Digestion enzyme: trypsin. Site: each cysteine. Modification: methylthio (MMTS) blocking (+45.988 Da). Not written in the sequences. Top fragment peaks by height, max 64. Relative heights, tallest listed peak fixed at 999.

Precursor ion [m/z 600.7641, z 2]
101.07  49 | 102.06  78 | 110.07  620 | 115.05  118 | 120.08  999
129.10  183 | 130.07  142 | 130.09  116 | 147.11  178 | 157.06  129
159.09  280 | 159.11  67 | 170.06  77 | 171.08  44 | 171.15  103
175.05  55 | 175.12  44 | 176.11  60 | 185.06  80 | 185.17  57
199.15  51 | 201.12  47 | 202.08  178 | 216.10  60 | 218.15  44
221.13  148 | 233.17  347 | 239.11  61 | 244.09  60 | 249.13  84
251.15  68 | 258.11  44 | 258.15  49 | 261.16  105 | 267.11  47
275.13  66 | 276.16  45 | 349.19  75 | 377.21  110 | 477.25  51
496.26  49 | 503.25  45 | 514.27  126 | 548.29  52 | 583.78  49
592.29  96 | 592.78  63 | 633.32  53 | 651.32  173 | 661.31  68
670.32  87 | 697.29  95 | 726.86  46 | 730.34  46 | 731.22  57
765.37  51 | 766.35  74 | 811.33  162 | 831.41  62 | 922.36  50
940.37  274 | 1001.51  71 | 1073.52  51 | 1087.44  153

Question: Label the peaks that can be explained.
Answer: 147.11 -> y1, 218.15 -> y2, 349.19 -> y3, 477.25 -> y4, 548.29 -> y5, 697.29 -> y6, 811.33 -> y7, 940.37 -> y8, 1087.44 -> y9, 261.16 -> b2, 129.10 -> y1-H2O, 130.09 -> y1-NH3, 201.12 -> y2-NH3, 922.36 -> y8-H2O, 233.17 -> a2, 101.07 -> immonium Q, 102.06 -> immonium E, 120.08 -> immonium F

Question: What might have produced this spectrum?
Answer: IFENCAQMAK
How sure: firm

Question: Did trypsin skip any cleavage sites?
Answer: It has none.

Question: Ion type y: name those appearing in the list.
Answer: y1, y2, y3, y4, y5, y6, y7, y8 and y9.

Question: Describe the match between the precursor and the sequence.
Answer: The expected m/z is 600.7641, making the error -0.1 ppm.

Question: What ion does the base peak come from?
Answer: m/z 120.08 is immonium F: the immonium ion of phenylalanine.